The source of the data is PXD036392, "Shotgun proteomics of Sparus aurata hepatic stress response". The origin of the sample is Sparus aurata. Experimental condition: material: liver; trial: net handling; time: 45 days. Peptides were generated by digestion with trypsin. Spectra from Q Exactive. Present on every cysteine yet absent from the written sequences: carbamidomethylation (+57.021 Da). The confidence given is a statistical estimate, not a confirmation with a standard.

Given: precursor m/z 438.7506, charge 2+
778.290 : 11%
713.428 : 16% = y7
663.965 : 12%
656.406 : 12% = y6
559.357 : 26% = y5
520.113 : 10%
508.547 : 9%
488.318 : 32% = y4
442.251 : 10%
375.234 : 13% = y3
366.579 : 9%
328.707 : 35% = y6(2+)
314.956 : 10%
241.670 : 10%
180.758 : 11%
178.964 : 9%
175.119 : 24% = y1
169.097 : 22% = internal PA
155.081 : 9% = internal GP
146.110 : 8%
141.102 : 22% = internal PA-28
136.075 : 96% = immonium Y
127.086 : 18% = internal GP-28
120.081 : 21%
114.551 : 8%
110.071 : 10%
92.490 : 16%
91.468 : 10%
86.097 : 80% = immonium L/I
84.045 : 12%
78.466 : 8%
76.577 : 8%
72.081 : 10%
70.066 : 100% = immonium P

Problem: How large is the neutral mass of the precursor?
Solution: Taking the proton mass 1.00728 off the m/z and then multiplying by 2 gives 875.487 Da.

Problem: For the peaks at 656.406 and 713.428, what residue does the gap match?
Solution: A gap of 57.022 fits glycine (G), residue mass 57.021.

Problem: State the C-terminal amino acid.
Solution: R, that is, arginine.

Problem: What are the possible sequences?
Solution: YGPALSIR - 99%

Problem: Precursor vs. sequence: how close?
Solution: Using the theoretical m/z of 438.7505, one obtains an error of +0.2 ppm.

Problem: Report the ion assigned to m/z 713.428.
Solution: Assignment for m/z 713.428: y7, i.e. the last 7 residues (GPALSIR), charge 1+.

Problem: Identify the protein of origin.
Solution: Polyadenylate-binding protein (pabpc1a, A0A671V875), residues 214 to 221.

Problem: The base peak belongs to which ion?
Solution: The ion at m/z 70.066 is immonium P, corresponding to the immonium ion of proline.